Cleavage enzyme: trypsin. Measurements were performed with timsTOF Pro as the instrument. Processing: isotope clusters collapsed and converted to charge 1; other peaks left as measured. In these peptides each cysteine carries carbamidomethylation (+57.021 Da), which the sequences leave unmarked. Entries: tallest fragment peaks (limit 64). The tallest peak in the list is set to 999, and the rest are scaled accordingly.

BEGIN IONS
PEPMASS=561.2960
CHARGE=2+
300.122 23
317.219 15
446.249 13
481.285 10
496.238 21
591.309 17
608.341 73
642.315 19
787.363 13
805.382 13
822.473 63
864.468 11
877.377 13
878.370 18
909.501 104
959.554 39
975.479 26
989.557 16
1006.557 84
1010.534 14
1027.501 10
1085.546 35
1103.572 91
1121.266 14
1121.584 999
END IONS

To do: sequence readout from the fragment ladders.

Taking the precursor at m/z 561.2960 with its charge of 2+, we get a neutral mass of 1120.577 Da.

y series, reading in from the C-terminus, initial value water plus a proton (19.018):
y? 317.219: +298.201 = unidentified residues
y? 608.341: +291.122 = a gap consistent with Q + Y
y? 822.473: +214.132 = a gap consistent with L/I + T
y? 909.501: +87.028 = S
y? 1006.557: +97.056 = P
Beyond the last y ion, up to the whole peptide (MH+): 115.03 = D

The b series goes from the N-terminus, and its starting value is a proton (1.007):
b? 300.122: +299.115 = unidentified residues
b? 642.315: +342.193 = a gap consistent with R + W
b? 805.382: +163.067 = Y
b? 975.479: +170.097 = a gap consistent with A + V, or G + L/I
The last b ion falls 128.10 short of MH+ minus water, which corresponds to K

Joining the ladders at b 642.315 and y 608.341: 128.06 = Q

Putting the steps together: DPS<214.132>QY<170.097>K. This is not a full sequence.

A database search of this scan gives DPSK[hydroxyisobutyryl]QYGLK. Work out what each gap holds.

The gap of 214.132 is K[hydroxyisobutyryl], calculated 214.132.
The gap of 170.097 is GL, calculated 170.106.
Peptide mass: 1120.576 Da (calculated).

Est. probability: 0.90
Identified fragments: precursor at 1121.584; y7 at 909.501; y8 at 1006.557; y5 at 608.341; y6 at 822.473; b8 at 975.479; b3 at 300.122; b4-18 at 496.238; b5 at 642.315; y5-17 at 591.309; y3 at 317.219; b6-18 at 787.363; y7-18^2+ at 446.249; b6 at 805.382